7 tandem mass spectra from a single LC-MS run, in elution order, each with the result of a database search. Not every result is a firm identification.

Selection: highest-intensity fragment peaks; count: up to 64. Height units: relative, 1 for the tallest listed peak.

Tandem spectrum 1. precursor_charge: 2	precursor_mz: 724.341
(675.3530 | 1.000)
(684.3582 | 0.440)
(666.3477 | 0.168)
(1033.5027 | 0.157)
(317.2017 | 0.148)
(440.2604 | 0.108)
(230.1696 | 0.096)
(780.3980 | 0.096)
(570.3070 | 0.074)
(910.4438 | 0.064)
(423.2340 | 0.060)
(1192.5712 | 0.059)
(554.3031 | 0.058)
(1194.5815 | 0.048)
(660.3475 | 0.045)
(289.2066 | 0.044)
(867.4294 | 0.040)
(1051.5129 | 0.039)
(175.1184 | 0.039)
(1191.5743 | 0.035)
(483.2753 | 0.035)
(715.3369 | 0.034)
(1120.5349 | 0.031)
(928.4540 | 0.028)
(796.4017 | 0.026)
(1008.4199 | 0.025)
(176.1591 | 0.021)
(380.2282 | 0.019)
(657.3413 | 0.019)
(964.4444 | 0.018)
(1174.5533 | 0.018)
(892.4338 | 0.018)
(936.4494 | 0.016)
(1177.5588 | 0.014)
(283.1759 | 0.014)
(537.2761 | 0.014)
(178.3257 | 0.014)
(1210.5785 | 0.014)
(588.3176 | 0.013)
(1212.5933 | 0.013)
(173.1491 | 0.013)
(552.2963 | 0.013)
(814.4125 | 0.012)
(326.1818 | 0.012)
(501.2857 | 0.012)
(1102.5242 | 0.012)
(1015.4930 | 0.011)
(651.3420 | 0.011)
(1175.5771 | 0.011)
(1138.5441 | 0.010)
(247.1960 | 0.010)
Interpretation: [+229.1629]-SPSS[+79.9663]PENPPAR
Conf.: 65%
Also possible: [+229.1629]-SPS[+79.9663]SPENPPAR, probability 30%
Localization is not certain.
Protein: Ankyrin repeat and SOCS box protein 2 (Asb2, Q8K0L0); Organism: Mus musculus
What each peak is (top candidate): y1 (175.1184), tag ion (230.1696), a1 (289.2066), b1 (317.2017), y3-NH3 (326.1818), y4-NH3 (423.2340), y4 (440.2604), b3-H2O (483.2753), b3 (501.2857), y5-NH3 (537.2761), y5 (554.3031), b4-H3PO4 (570.3070), parent-H3PO4++ (675.3530), parent-H2O++ (715.3369), y7 (780.3980), b6-H3PO4 (796.4017), b7-H3PO4 (910.4438), y9-H3PO4 (936.4494), b7 (1008.4199), y10-H3PO4 (1033.5027), b10-H3PO4 (1175.5771)

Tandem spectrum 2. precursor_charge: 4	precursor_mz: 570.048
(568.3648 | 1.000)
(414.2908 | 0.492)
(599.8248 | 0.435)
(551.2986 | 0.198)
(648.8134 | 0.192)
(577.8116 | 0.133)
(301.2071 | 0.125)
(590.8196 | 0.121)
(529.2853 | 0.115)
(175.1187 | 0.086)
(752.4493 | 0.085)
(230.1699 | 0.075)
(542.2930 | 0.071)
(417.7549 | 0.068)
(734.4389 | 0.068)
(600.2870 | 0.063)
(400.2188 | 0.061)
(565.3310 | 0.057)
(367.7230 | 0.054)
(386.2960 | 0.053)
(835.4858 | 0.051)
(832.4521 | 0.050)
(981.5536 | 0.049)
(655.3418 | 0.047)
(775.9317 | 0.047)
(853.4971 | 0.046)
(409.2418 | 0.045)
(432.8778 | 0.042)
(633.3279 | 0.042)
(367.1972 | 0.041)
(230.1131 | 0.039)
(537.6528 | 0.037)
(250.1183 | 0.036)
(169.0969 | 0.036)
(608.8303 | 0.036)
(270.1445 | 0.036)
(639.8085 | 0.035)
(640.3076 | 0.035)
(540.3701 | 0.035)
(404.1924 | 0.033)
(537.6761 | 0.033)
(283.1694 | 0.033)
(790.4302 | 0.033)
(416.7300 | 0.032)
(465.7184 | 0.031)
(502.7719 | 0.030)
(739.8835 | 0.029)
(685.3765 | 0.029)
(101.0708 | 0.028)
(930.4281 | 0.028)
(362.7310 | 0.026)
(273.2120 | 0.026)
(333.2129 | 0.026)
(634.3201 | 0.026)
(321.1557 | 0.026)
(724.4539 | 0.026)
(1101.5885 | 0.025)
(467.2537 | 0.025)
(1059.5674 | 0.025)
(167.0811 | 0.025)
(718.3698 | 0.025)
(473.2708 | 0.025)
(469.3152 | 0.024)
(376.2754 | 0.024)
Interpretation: [+229.1629]-ALPGPSTQPPATPTS[+79.9663]PHRR
Conf.: 85%
Also possible: [+229.1629]-ALPGPSTQPPATPT[+79.9663]SPHRR, probability 10%
Localization is not certain.
Modified residues: a TMT 6/10/11-plex tag on the N-terminus and phosphorylation on S15; Chemical formula: C93[13C]4H159N29[15N]O31P; Protein: Striated muscle-specific serine/threonine-protein kinase (Speg, Q62407); Organism: Mus musculus; Residues the ladder does not order: P3-G4, P5-S6, P10-T12, P13-S15, P16-R18
What each peak is (top candidate): immonium Q (101.0708), int. PA (169.0969), y1 (175.1187), int. TQ (230.1131), tag ion (230.1699), int. PAT (270.1445), a1 (273.2120), y4++ (283.1694), b1 (301.2071), int. PPAT (367.1972), a2 (386.2960), b2 (414.2908), y7-H3PO4++ (416.7300), y11+++ (432.8778), y7++ (465.7184), y8-H3PO4++ (467.2537), y9-H3PO4++ (502.7719), a4 (540.3701), y10-H3PO4++ (551.2986), y4 (565.3310), b4 (568.3648), y11-H3PO4++ (599.8248), y10++ (600.2870), y11-H2O++ (639.8085), y11-H2O++ isotope (640.3076), y11++ (648.8134), a6 (724.4539), b6-H2O (734.4389), b6 (752.4493), y7-H3PO4 (832.4521), b7-H2O (835.4858), b7 (853.4971), y7 (930.4281), b8 (981.5536), y10-H3PO4 (1101.5885)

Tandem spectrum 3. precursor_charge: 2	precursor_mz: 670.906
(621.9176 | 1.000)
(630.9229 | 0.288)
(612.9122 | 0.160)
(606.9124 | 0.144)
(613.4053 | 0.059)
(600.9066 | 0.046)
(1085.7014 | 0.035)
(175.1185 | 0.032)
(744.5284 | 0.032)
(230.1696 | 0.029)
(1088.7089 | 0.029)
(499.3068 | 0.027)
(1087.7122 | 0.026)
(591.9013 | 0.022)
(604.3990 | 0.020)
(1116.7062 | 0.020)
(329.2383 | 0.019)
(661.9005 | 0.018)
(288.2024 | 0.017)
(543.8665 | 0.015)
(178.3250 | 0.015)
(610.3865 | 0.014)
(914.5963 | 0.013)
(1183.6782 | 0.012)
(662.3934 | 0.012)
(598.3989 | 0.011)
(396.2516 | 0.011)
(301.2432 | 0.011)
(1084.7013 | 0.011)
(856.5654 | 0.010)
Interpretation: [+229.1629]-VS[+79.9663]TK[+229.1629]VIR
Conf.: 60%
Also possible: [+229.1629]-VST[+79.9663]K[+229.1629]VIR, probability 40%
Localization is not certain.
Protein: Titin (Ttn, A2ASS6); Organism: Mus musculus
What each peak is (top candidate): y1 (175.1185), tag ion (230.1696), y2 (288.2024), a1 (301.2432), b1 (329.2383), b3-H3PO4 (499.3068), parent-H3PO4++ (621.9176), parent-H2O++ (661.9005), parent-NH3++ (662.3934), y4 (744.5284), b4-H3PO4 (856.5654), y6-H3PO4 (914.5963)

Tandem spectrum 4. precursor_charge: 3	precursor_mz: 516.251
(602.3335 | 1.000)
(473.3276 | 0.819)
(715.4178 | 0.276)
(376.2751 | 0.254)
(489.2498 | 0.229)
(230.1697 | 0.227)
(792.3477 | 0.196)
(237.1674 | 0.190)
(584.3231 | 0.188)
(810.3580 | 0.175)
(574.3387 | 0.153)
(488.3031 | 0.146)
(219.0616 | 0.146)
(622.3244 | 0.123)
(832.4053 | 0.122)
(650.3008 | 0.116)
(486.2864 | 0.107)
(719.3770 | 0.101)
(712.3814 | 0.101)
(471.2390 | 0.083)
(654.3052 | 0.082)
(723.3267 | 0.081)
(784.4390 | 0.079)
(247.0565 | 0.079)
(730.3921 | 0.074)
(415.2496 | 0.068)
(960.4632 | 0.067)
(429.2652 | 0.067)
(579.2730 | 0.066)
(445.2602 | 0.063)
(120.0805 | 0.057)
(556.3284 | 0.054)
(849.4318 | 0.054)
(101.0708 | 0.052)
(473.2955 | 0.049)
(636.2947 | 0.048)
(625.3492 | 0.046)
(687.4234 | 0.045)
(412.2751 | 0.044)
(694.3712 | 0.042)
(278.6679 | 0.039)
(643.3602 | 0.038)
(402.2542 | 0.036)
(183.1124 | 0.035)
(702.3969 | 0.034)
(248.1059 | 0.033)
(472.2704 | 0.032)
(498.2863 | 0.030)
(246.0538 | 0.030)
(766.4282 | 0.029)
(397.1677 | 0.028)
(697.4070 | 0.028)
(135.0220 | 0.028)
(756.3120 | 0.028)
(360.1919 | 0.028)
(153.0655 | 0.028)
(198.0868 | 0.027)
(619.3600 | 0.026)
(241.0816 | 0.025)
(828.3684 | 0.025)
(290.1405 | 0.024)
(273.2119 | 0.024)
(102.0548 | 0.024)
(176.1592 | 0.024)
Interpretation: [+229.1629]-S[+79.9663]LSGSSPC[+45.9877]PK[+229.1629]
Conf.: 99%
Modified residues: a TMT 6/10/11-plex tag on the N-terminus, phosphorylation on S1, methylthio (MMTS) blocking on C8 and a TMT 6/10/11-plex tag on K10; Chemical formula: C56[13C]8H110N13[15N]2O22PS2; Protein: Serine/arginine repetitive matrix protein 2 (Srrm2, Q8BTI8); Organism: Mus musculus; Residues the ladder does not order: L2-G4
What each peak is: tag ion (230.1697), y2++ (237.1674), y4++ (360.1919), y1 (376.2751), b1 (397.1677), b2-H3PO4 (412.2751), y2 (473.3276), b4-H3PO4 (556.3284), b3-H2O (579.2730), y3 (622.3244), b4-H2O (636.2947), b5-H3PO4 (643.3602), b4 (654.3052), y4 (719.3770), b5-H2O (723.3267), b6-H3PO4 (730.3921), b6-H2O (810.3580), b6 (828.3684)

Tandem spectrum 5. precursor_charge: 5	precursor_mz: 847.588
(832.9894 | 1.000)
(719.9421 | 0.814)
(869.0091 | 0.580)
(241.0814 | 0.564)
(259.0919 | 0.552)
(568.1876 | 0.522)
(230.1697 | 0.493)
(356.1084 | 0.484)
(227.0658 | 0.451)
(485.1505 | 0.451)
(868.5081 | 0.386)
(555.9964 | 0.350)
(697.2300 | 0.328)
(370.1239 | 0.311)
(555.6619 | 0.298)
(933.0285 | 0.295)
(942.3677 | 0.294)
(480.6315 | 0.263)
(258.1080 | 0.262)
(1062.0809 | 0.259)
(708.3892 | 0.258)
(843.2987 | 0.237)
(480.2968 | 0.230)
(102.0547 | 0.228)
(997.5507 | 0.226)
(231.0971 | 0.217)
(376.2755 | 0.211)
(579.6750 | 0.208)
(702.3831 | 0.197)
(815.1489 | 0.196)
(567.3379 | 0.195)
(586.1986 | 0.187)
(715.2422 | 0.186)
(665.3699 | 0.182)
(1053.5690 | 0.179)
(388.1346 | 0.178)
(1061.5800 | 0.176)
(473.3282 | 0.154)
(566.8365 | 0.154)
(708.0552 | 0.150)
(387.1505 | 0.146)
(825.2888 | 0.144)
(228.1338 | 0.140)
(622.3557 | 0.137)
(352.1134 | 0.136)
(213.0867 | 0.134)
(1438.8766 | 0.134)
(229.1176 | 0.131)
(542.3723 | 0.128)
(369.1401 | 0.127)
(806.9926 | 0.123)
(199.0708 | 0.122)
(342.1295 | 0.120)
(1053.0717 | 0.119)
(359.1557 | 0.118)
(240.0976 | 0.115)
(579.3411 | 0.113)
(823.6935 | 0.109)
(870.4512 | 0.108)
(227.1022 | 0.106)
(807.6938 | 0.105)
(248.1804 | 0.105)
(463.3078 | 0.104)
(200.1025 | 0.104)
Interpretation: [+42.0106]-S[+79.9663]DEETEQVEEEAQEEEVQEEAPEPEEK[+229.1629]PRPK[+229.1629]
Conf.: 99%
Modified residues: acetylation on the N-terminus, phosphorylation on S1, a TMT 6/10/11-plex tag on K27 and a TMT 6/10/11-plex tag on K31; Chemical formula: C168[13C]8H276N41[15N]2O75P; Protein: Isoform B3e17 of Troponin T, fast skeletal muscle (Tnnt3, Q9QZ47-10); Organism: Mus musculus; Residues the ladder does not order: S1-V17, P22-E23, P24-E26, K27-R29
What each peak is: immonium E (102.0547), int. AQ (200.1025), int. ET-H2O (213.0867), b2-H3PO4 (227.0658), int. PE (227.1022), int. QV (228.1338), int. VE (229.1176), tag ion (230.1697), int. ET (231.0971), int. EQ-H2O (240.0976), int. EE-H2O (241.0814), int. EQ (258.1080), int. EE (259.0919), b3-H3PO4 (356.1084), int. TEQ (359.1557), int. QEE-H2O (369.1401), int. EEE-H2O (370.1239), y1 (376.2755), int. QEE (387.1505), int. EEE (388.1346), y2 (473.3282), y8+++ (480.2968), y8+++ isotope (480.6315), b4-H3PO4 (485.1505), y5++ (542.3723), y10+++ (555.6619), y10+++ isotope (555.9964), y11+++ (579.3411), y11+++ isotope (579.6750), b5-H3PO4 (586.1986), y12+++ (622.3557), y13+++ (665.3699), y14+++ (708.0552), y14+++ isotope (708.3892), b6-H3PO4 (715.2422), y8++ (719.9421), y10++ (832.9894), b7-H3PO4 (843.2987), y11++ (868.5081), y11++ isotope (869.0091), y12++ (933.0285), b8-H3PO4 (942.3677), y13++ (997.5507), y14-NH3++ (1053.0717), y14-NH3++ isotope (1053.5690), y14++ (1061.5800), y14++ isotope (1062.0809), y8 (1438.8766)

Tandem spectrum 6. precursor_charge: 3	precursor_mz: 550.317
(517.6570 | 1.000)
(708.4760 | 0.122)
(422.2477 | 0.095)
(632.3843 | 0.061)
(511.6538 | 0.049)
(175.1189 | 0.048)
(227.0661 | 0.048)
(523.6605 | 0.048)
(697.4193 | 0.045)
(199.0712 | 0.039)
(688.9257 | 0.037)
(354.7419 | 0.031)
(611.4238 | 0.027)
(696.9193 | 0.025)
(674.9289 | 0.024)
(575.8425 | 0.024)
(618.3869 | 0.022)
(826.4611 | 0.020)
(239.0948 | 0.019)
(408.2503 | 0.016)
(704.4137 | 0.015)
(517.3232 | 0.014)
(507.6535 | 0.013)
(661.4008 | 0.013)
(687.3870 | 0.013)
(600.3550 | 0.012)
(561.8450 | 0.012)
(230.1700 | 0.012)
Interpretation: [+229.1629]-TLSS[+79.9663]SRPPLLLR
Conf.: 30%
Also possible: [+229.1629]-TLS[+79.9663]SSRPPLLLR, probability 25%; [+229.1629]-T[+79.9663]LSSSRPPLLLR, probability 20%; [+229.1629]-TLSSS[+79.9663]RPPLLLR, probability 15%
Localization is not certain.
Protein: Eukaryotic elongation factor 2 kinase (Eef2k, O08796); Organism: Mus musculus
What each peak is (top candidate): y1 (175.1189), tag ion (230.1700), y6++ (354.7419), b6-H3PO4++ (422.2477), parent-H3PO4+++ (517.6570), b9-H3PO4++ (575.8425), b4-H3PO4 (600.3550), y5 (611.4238), b10-H3PO4++ (632.3843), b5-H3PO4 (687.3870), b11-H3PO4++ (688.9257), y6 (708.4760)

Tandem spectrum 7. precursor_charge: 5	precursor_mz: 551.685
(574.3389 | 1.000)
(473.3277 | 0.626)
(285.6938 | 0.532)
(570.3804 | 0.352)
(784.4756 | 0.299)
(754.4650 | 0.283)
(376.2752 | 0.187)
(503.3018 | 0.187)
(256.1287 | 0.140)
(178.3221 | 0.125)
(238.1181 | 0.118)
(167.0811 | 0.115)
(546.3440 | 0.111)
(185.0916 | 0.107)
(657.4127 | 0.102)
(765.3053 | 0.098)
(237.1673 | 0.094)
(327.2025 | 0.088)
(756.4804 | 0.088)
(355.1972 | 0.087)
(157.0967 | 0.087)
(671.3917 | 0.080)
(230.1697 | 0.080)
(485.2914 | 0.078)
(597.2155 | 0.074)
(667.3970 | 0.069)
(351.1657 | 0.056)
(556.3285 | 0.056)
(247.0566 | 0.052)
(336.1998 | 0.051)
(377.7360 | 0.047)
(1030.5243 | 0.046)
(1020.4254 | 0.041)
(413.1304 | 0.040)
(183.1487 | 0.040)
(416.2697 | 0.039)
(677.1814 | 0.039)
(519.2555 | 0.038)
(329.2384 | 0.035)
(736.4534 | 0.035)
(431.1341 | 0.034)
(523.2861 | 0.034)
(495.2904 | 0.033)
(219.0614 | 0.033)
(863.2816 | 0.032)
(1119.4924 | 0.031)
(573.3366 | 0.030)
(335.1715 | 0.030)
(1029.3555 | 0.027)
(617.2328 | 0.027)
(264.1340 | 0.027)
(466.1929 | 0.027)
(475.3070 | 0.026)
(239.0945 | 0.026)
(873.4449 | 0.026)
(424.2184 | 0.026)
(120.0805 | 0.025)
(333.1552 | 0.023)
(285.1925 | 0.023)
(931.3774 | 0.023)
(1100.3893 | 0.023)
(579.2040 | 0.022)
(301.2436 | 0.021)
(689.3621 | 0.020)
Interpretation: [+229.1629]-VSSAPIPC[+45.9877]PS[+79.9663]PSPAPSAVPSPPK[+229.1629]
Conf.: 40%
Also possible: [+229.1629]-VSSAPIPC[+45.9877]PSPS[+79.9663]PAPSAVPSPPK[+229.1629], probability 40%; [+229.1629]-VSSAPIPC[+45.9877]PSPSPAPS[+79.9663]AVPSPPK[+229.1629], probability 15%
Localization is not certain.
Protein: BAG family molecular chaperone regulator 3 (Bag3, Q9JLV1); Organism: Mus musculus
What each peak is (top candidate): int. PS-CO (157.0967), int. PS-H2O (167.0811), int. PS (185.0916), int. PC[+45.9877]-CO (219.0614), tag ion (230.1697), y2++ (237.1673), int. SAP-H2O (238.1181), int. PC[+45.9877] (247.0566), int. SAP (256.1287), y3++ (285.6938), a1 (301.2436), b1 (329.2384), int. PSAV (355.1972), y1 (376.2752), y5++ (377.7360), b2 (416.2697), int. PAPSA (424.2184), y2 (473.3277), a3 (475.3070), b3-H2O (485.2914), b3 (503.3018), int. PAPSAV (523.2861), a4 (546.3440), b4-H2O (556.3285), y3 (570.3804), b4 (574.3389), int. PS[+79.9663]PSPA (617.2328), y4 (657.4127), b5 (671.3917), y5-H2O (736.4534), y5 (754.4650), a6 (756.4804), b6 (784.4756), b8 (1030.5243)

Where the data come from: The specimen is from Mus musculus. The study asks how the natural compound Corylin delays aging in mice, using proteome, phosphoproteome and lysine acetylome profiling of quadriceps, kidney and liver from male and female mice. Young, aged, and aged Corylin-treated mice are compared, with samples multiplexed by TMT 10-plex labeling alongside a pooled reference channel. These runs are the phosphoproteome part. Conditions of this sample: strain: C57BL/6J; material: quadriceps muscle; extract: TiO2 phosphopeptide enrichment (acetyl-lysine flow-through); sex: female; mixed groups: young, aged, aged + Corylin, pooled reference. Cleaved with trypsin. Spectra were acquired on Orbitrap Fusion Lumos.